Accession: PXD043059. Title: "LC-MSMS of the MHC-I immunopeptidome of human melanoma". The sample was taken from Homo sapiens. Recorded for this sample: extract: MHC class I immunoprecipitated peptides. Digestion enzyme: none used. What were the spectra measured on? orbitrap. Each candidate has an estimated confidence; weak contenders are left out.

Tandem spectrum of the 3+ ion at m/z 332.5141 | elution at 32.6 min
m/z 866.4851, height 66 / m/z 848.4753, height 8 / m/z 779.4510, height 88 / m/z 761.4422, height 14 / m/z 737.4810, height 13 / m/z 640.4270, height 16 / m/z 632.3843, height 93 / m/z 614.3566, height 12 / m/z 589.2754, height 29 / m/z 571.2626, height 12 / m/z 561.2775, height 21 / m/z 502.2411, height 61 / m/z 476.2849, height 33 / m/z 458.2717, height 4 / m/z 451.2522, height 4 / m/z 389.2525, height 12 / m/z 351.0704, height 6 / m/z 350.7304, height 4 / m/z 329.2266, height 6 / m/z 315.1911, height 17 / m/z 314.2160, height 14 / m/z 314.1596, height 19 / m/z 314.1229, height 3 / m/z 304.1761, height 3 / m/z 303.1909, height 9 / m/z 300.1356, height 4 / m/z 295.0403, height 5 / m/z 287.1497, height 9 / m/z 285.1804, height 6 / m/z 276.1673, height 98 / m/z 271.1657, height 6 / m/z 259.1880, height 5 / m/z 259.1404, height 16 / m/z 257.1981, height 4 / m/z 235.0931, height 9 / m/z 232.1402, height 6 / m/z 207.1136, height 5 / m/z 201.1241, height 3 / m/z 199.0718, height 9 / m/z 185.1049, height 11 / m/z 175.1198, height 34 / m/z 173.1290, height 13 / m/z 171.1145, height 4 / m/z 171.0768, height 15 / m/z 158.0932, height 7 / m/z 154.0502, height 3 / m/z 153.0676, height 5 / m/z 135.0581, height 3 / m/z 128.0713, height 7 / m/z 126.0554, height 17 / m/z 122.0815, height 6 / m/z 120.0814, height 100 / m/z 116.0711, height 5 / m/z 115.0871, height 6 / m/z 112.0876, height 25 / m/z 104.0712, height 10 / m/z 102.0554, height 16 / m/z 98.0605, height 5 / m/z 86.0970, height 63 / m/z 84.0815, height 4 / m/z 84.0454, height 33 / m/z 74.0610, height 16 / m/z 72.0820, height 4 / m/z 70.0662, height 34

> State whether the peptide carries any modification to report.
No, none.

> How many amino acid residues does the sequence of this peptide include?
Number of residues: 8.

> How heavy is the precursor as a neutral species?
The value is 994.520 Da, the product of (m/z − 1.00728) and 3.

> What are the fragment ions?
ion	m/z
F immonium	120.08
y2	276.17
y5	632.38
y6	779.45
y7	866.49
L/I immonium	86.10
b4-H2O	502.24
y1	175.12
E-H2O immonium	84.05
y4	476.28
b5-H2O	589.28
R-NH3 immonium	112.09
T immonium	74.06
a1	102.06
y2-NH3	259.14
y6-H2O	761.44
internal SI-CO	173.13
y3	389.25
b2-H2O	199.07
y7-H2O	848.48
y1-NH3	158.09
y4-H2O	458.27
internal SI	201.12
internal FR	304.18

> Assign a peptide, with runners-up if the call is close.
ESFRSITR 99%

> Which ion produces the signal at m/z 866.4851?
The annotation at m/z 866.4851 is y7, which stands for the last 7 residues (SFRSITR), charge 1+.

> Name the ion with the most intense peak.
Identity of m/z 120.0814: F immonium - the immonium ion of phenylalanine.